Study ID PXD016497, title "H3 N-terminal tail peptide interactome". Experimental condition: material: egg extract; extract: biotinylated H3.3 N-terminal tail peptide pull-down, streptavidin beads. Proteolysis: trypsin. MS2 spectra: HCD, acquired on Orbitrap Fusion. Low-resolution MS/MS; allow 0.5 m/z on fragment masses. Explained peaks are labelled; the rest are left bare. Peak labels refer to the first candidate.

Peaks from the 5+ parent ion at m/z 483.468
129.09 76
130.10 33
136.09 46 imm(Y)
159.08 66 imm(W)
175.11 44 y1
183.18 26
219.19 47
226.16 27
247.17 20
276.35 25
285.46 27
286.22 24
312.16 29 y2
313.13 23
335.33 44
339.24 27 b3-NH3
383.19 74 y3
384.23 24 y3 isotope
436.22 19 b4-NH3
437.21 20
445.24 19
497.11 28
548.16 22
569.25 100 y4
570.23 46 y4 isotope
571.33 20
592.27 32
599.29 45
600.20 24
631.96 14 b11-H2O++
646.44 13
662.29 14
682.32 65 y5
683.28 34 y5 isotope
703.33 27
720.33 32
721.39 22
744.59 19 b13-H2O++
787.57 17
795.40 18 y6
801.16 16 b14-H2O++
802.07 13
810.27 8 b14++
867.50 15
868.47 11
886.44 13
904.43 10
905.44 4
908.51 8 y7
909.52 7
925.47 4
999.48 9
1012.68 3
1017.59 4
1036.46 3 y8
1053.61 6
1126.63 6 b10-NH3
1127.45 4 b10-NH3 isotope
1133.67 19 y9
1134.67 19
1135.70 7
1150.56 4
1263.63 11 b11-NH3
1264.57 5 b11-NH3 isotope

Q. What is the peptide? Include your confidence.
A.
  QVKPYVEEGLHPQIIIWAHR, 99%